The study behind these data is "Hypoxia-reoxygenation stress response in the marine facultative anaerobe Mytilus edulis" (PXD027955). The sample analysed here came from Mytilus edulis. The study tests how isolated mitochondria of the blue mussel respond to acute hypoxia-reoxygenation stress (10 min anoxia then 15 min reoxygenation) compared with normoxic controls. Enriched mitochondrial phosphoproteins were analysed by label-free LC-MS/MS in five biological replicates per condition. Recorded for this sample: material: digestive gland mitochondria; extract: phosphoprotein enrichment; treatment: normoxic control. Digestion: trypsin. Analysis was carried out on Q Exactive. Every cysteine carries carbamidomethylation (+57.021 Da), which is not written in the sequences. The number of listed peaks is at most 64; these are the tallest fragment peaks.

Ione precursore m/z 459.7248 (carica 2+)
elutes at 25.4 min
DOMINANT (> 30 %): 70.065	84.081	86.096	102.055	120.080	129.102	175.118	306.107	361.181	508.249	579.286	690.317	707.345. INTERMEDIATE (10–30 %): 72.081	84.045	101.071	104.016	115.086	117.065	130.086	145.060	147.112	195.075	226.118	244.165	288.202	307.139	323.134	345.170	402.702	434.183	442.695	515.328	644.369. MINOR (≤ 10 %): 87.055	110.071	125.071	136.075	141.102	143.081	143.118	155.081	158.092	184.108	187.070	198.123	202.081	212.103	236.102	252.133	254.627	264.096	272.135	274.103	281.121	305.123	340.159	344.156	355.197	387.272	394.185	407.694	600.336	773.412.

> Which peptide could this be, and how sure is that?
- NPQAFGER (secure, 99%)

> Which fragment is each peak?
175.118	y1 +R
361.181	y3 +GE
508.249	y4 +F
254.627	y4++
579.286	y5 +A
707.345	y6 +Q
402.702	y7++ +P
212.103	b2 +NP
340.159	b3 +Q
158.092	y1-NH3
344.156	y3-NH3
690.317	y6-NH3
345.170	y6-H2O++
394.185	y7-NH3++
195.075	b2-NH3
323.134	b3-NH3
87.055	a1
184.108	a2
187.070	internal-GE
198.123	internal-PQ-CO
226.118	internal-PQ
70.065	P immonium
84.045	E-H2O immonium
101.071	Q immonium
102.055	E immonium
120.080	F immonium